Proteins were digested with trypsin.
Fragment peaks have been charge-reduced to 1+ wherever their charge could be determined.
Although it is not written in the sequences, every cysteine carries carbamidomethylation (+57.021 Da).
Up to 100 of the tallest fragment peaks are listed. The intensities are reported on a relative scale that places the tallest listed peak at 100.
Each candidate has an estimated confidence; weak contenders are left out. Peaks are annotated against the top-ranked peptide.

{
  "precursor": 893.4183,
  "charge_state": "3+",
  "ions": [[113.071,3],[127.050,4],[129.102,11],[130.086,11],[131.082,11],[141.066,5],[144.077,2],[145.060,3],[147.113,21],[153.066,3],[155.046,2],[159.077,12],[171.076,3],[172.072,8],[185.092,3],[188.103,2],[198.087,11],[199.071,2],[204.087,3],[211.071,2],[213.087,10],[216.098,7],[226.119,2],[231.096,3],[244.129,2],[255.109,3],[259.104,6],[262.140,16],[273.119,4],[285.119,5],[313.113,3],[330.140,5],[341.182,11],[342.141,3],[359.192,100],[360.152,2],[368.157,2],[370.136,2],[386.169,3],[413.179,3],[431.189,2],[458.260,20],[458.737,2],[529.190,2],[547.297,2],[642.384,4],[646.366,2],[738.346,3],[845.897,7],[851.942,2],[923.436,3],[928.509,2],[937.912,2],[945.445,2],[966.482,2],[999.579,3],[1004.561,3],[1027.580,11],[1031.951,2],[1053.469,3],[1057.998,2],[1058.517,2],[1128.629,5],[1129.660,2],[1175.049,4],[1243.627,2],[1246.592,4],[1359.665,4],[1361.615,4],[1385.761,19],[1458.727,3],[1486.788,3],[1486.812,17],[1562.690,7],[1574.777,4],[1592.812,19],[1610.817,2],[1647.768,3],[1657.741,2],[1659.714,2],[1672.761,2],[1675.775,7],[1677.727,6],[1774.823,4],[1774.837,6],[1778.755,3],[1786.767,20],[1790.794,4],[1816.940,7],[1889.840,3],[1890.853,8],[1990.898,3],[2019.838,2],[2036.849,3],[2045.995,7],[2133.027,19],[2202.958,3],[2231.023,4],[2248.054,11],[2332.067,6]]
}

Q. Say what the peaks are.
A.
ion	m/z
y1 +K	147.113
y2 +D	262.140
y3 +P	359.192
y4 +V	458.260
y6 +AI	642.384
y9 +PHQ	1004.561
y12 +PQR	1385.761
y13 +T	1486.812
y15++ +TD	851.942
y16 +N	1816.940
y17++ +D	966.482
y18 +N	2045.995
y19 +S	2133.027
y20 +D	2248.054
y21++ +T	1175.049
b2 +AS	159.077
b3 +G	216.098
b4 +N	330.140
b5 +T	431.189
b19	2036.849
y1-H2O	129.102
y1-NH3	130.086
y2-H2O	244.129
y3-H2O	341.182
y19-NH3++	1058.517
y20-NH3	2231.023
y21-NH3	2332.067
b2-H2O	141.066
b3-H2O	198.087
b4-NH3	313.113
b5-H2O	413.179
b6-NH3	529.190
b19-NH3	2019.838
b21-H2O	2202.958
a2	131.082
a3	188.103
internal-SG-H2O	127.050
internal-GN-CO	144.077
internal-SG	145.060
internal-GN	172.072
internal-PD-CO	185.092
internal-PD	213.087
internal-PQ	226.119
internal-GNT-H2O	255.109
internal-SGN	259.104
internal-GNT	273.119
internal-SGNT	360.152
internal-PHQAI	547.297
internal-PHQAIV	646.366

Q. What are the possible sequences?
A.
  ASGNTDSNDNTDTPQRPHQAIVPDK | 99%

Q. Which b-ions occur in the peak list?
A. b2, b3, b4, b5 and b19.

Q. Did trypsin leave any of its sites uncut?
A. Missed cleavages: none.

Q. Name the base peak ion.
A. m/z: 359.192 | Ion: y3 | Description: the last 3 residues (PDK), charge 1+